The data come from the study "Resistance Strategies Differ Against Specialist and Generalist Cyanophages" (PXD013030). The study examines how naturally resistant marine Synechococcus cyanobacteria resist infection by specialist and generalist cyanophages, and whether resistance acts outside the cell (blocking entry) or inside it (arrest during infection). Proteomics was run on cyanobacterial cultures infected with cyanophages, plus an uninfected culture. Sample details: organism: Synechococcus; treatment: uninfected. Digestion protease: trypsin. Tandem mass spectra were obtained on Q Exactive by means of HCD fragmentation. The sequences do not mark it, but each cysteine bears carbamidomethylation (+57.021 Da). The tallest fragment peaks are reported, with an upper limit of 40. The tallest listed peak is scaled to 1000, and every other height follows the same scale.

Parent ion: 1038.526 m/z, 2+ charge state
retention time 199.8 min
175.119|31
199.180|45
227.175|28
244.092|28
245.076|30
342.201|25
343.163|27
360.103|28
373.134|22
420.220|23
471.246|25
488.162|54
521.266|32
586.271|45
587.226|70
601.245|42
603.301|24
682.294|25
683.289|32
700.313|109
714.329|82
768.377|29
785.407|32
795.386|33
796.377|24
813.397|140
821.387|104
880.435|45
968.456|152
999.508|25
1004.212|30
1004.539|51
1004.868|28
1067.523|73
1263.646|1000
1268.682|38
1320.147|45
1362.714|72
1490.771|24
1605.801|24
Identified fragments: 175.119 (y(1)); 420.220 (y(4)); 521.266 (y(5)); 821.387 (y(8)); 968.456 (y(9)); 1067.523 (y(10)); 1263.646 (y(12)); 1362.714 (y(13)); 1490.771 (y(14)); 1605.801 (y(15)); 227.175 (b(2)); 342.201 (b(3)); 471.246 (b(4)); 586.271 (b(5)); 714.329 (b(6)); 813.397 (b(7)); 795.386 (b(7)-H2O); 796.377 (b(7)-NH3); 199.180 (a(2)); 785.407 (a(7)); 244.092 (DQ internal); 245.076 (DQ[Deamidated] internal); 343.163 (DQV internal); 360.103 (DQ[Deamidated]D internal); 373.134 (Q[Deamidated]DQ internal); 488.162 (DQ[Deamidated]DQ internal)
Putative IDs: {"LIDQ[Deamidated]DQVPVVFGGWTSASR": "firm, 99%"}
PTMs: deamidation on Q4; Intensity explained: 79%; Bond coverage: 12 of 18; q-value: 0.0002; Order not fixed by the main ion series: P8-V9, G12-W14, S16-S18